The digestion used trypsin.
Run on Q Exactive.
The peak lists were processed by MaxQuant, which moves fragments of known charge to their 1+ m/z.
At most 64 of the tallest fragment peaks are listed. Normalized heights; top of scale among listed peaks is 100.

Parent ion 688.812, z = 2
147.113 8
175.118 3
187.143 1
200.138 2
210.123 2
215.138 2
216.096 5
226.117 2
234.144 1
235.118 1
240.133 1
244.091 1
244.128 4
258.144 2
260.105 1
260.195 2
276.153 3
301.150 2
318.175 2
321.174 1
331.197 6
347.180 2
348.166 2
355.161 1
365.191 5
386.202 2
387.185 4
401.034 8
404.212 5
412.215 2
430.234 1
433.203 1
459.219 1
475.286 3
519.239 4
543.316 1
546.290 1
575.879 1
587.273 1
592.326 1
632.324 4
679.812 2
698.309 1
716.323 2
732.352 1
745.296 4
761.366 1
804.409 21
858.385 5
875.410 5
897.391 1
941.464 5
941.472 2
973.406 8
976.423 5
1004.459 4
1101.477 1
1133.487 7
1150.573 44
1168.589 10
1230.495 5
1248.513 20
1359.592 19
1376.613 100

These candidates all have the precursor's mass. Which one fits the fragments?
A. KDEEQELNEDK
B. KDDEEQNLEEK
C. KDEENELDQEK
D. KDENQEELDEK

C (KDEENELDQEK). Matched b and y ions stand at 7 for A, 9 for B, 16 for C and 8 for D.

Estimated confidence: 99%
Fragment matches:
- y1+, 147.113
- b2-H2O+, 226.117
- b2+, 244.128
- y2-H2O+, 258.144
- y2+, 276.153
- b3-H2O+, 355.161
- y3-H2O+, 386.202
- y3-NH3+, 387.185
- y3+, 404.212
- y4+, 519.239
- y5+, 632.324
- precursor-H2O++, 679.812
- b6+, 745.296
- y6+, 761.366
- b7+, 858.385
- y7+, 875.410
- b8+, 973.406
- y8+, 1004.459
- b9+, 1101.477
- y9+, 1133.487
- b10+, 1230.495
- y10+, 1248.513
- precursor+, 1376.613